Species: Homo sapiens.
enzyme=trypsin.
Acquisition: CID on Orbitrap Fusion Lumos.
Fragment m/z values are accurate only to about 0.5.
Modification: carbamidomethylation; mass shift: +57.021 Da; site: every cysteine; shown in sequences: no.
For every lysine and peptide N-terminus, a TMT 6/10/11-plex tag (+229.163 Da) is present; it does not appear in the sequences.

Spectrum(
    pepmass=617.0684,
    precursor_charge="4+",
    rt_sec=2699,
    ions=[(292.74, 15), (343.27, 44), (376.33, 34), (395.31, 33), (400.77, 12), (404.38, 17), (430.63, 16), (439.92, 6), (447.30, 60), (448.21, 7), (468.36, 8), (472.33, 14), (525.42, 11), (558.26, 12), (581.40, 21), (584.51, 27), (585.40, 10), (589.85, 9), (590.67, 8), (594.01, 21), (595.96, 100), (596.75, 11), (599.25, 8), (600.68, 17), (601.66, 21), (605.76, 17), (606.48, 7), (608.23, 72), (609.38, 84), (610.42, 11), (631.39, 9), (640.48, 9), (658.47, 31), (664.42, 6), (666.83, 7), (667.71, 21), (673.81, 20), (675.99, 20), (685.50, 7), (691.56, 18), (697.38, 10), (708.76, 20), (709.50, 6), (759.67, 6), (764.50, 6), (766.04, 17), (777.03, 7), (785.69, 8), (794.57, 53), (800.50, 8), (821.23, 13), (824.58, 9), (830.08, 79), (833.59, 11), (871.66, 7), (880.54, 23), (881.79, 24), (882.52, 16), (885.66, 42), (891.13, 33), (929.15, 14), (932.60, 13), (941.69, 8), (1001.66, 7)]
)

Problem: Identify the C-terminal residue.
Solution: K, lysine.

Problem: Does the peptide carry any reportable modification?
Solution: No, there is none to report.

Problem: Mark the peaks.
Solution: 376.33 = y1, 447.30 = y2, 584.51 = y3, 292.74 = y3^2, 685.50 = y4, 800.50 = y5, 400.77 = y5^2, 594.01 = y8^2, 658.47 = y9^2, 766.04 = y11^2, 794.57 = y12^2, 830.08 = y13^2, 880.54 = y14^2, 929.15 = y15^2, 343.27 = b1, 472.33 = b2, 609.38 = b3, 404.38 = b5^2, 468.36 = b7^2, 525.42 = b8^2, 640.48 = b10^2, 675.99 = b11^2, 833.59 = b13^2, 891.13 = b14^2, 941.69 = b15^2, 871.66 = y14-H2O^2, 631.39 = b10-H2O^2, 666.83 = b11-H2O^2, 824.58 = b13-H2O^2, 932.60 = b15-H2O^2, 581.40 = a3, 708.76 = y10^2 or y17^3, 448.21 = y2 iso1, 585.40 = y3 iso1, 610.42 = b3 iso1

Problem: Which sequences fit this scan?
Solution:
* IEHPTAGNTEAWEDTHAK | 0.99

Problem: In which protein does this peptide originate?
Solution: Neurofibromin (NF1, P21359), residues 766 to 783.

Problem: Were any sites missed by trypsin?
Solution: No missed cleavages.

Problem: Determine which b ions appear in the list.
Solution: b1, b2, b3, b5, b7, b8, b10, b11, b13, b14 and b15.

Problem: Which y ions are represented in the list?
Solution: y1, y2, y3, y4, y5, y8, y9, y11, y12, y13, y14 and y15.